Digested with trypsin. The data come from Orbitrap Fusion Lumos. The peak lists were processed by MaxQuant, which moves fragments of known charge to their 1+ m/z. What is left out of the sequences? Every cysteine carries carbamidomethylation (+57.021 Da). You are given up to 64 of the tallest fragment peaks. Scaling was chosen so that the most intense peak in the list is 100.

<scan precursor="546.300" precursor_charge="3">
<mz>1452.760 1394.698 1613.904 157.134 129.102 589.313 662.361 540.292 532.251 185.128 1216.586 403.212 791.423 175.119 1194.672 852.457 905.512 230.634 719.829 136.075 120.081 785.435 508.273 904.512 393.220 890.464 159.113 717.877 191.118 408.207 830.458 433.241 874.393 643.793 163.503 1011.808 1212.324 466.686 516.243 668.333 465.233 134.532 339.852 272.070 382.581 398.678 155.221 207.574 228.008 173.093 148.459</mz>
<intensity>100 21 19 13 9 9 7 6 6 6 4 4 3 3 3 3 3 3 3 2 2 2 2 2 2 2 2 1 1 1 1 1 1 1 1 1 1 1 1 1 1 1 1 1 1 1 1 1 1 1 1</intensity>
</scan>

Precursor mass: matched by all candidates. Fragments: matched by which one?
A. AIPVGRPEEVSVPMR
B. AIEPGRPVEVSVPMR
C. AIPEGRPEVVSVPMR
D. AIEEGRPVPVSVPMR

The answer is AIEEGRPVPVSVPMR, option D.

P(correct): 99%
Peak identities: 157.134: a2, 175.119: y1, 185.128: b2, 393.220: y7^2, 403.212: y3, 540.292: precursor-H2O^3, 589.313: y5, 662.361: y12^2, 717.877: y13-H2O^2, 785.435: y7, 852.457: b8, 1194.672: y11, 1452.760: y13